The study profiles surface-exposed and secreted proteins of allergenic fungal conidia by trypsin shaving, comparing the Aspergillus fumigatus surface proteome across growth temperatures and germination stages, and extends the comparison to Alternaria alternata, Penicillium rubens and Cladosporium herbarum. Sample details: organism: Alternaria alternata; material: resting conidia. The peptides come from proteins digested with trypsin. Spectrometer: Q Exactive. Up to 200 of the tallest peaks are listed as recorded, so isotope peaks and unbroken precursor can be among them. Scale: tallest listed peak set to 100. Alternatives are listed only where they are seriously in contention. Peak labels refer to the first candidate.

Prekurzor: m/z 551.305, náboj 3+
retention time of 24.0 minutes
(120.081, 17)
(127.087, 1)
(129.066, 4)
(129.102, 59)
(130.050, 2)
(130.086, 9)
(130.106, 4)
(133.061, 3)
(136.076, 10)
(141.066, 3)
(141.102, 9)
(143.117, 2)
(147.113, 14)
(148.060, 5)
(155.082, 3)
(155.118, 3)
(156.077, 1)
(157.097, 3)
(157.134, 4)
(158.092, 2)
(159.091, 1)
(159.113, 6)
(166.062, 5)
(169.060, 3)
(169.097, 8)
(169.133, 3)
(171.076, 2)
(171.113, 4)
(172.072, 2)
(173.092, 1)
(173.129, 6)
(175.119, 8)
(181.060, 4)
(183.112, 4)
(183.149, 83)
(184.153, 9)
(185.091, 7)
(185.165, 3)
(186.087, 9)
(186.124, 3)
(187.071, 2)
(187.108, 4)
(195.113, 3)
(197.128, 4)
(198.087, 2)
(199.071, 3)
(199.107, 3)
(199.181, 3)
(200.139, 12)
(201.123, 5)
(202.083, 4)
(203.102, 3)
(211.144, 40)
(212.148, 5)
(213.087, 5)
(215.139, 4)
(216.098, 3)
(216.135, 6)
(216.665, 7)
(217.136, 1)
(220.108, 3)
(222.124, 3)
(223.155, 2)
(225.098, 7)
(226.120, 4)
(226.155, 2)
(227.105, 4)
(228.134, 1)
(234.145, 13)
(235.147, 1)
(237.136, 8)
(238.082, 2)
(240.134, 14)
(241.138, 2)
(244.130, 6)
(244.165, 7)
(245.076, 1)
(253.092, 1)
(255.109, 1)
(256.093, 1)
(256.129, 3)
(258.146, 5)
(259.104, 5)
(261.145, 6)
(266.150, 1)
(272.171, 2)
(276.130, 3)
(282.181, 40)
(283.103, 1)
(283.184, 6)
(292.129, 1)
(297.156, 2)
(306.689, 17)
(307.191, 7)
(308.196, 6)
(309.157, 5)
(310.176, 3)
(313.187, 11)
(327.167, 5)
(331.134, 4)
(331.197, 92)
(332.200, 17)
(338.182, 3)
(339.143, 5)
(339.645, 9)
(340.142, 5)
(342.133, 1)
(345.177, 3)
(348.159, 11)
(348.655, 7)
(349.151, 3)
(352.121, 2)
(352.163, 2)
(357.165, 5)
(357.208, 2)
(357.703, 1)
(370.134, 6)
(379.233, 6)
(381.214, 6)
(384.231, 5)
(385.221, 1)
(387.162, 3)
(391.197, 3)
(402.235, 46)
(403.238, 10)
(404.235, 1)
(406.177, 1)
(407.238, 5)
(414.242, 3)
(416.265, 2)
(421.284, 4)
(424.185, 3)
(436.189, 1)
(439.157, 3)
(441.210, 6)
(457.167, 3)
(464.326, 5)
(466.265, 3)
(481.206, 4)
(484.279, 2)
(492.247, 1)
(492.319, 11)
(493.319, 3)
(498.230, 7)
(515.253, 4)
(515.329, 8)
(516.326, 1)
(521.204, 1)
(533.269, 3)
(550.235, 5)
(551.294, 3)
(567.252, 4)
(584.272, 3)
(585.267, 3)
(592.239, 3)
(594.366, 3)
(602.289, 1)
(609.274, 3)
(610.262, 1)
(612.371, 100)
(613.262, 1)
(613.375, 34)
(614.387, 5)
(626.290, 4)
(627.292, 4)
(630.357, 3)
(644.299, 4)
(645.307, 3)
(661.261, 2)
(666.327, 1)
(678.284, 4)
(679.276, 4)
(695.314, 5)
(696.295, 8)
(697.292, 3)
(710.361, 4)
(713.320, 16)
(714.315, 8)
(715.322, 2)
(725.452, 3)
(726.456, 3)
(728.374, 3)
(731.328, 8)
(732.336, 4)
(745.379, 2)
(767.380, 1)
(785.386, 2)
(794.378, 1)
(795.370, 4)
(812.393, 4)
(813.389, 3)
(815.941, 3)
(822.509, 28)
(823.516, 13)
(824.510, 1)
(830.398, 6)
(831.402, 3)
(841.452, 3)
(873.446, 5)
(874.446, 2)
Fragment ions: y1 +K at 147.113 | y2 +S at 234.145 | y3 +P at 331.197 | y4 +A at 402.235 | y6 +PI at 612.371 | y6^2 at 306.689 | y7 +I at 725.452 | y8 +P at 822.509 | b2 +EK at 258.146 | b3 +S at 345.177 | b3^2 at 173.092 | b6 +NGQ at 644.299 | b7 +S at 731.328 | b8 +V at 830.398 | y1-18 at 129.102 | y1-17 at 130.086 | y2-18 at 216.135 | y3-18 at 313.187 | y3-18^2 at 157.097 | y6-18 at 594.366 | b2-18 at 240.134 | b3-18 at 327.167 | b4-18 at 441.210 | b5-18 at 498.230 | b6-18 at 626.290 | b7-18 at 713.320 | b7-18^2 at 357.165 | b8-18 at 812.393 | internal AP-28 at 141.102 | internal GQ-28 at 158.092 | internal SV-28 at 159.113 | internal AP at 169.097 | internal VP-28 at 169.133 | internal NG at 172.072 | internal PI-28 at 183.149 | internal PS at 185.091 | internal GQ at 186.087 | internal SV at 187.108 | internal VP at 197.128 | internal QS-18 at 198.087 | internal SN at 202.083 | internal PI at 211.144 | internal QS at 216.098 | internal APS at 256.129 | internal SNG at 259.104 | internal PIA at 282.181 | internal PIP at 308.196 | internal PIAP at 379.233 | internal SNGQ at 387.162 | internal PIPI at 421.284 | internal PIAPS at 466.265 | internal PIPIA at 492.319 | y1-18 iso1 at 130.106 | internal PI-28 iso1 at 184.153 | internal PI iso1 at 212.148 | y2-18 iso1 at 217.136 | y2 iso1 at 235.147 | b2-18 iso1 at 241.138 | internal PIA iso1 at 283.184 | y6^2 iso1 at 307.191 | y3 iso1 at 332.200 | y4 iso1 at 403.238 | internal PIPIA iso1 at 493.319 | y6 iso1 at 613.375 | b6-18 iso1 at 627.292 | b6 iso1 at 645.307 | y7 iso1 at 726.456 | b7 iso1 at 732.336 | b8-18 iso1 at 813.389 | y8 iso1 at 823.516 | b8 iso1 at 831.402
Sequence: EKSNGQSVPIPIAPSK
Match confidence: very strong
Mods: none; Molecular formula: C72H122N20O24; Monoisotopic mass: 1650.8941 Da; Matched intensity: 66%; Bonds covered: 11 of 15; Protein: Ribosomal protein L24 (AA0117_g412, A0A177DU06); Location: 88-103; Measured neutral mass: 1650.893 Da